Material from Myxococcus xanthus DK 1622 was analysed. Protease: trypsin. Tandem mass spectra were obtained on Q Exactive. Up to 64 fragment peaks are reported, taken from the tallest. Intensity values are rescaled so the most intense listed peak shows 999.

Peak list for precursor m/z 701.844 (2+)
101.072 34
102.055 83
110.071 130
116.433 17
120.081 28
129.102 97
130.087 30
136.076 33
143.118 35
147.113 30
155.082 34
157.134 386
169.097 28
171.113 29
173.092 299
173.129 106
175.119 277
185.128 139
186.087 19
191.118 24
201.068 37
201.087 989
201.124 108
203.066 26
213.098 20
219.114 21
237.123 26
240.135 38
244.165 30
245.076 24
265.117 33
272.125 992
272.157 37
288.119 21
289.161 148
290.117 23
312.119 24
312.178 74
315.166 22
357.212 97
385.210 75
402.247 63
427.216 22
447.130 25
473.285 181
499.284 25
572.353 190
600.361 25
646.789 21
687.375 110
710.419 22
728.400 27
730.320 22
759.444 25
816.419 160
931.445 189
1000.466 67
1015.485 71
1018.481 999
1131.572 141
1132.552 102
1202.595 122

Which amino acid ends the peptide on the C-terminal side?
Arginine (R).

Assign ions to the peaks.
y1 +R: 175.12
y2 +N: 289.16
y3 +I: 402.25
y4 +A: 473.29
y5 +V: 572.35
y6 +D: 687.38
y7 +E: 816.42
y8 +D: 931.45
y9 +S: 1018.48
y10 +I: 1131.57
y11 +A: 1202.60
b2 +AE: 201.09
b3 +A: 272.13
b4 +I: 385.21
y9-H2O: 1000.47
a2: 173.09
a4: 357.21
int VA-CO: 143.12
int AI-CO: 157.13
int VA: 171.11
int IS-CO: 173.13
int AI: 185.13
int IS: 201.12
int SD: 203.07
int DE: 245.08
immonium E: 102.06

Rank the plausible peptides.
1) AEAISDEDVAINR, 0.99

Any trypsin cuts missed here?
It has none.

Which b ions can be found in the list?
b2, b3 and b4.

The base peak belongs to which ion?
For m/z 1018.481, the assignment is y9: the last 9 residues (SDEDVAINR), charge 1+.

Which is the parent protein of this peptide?
Methylthioribose-1-phosphate isomerase (mtnA, Q1CYL4), residues 123 to 135.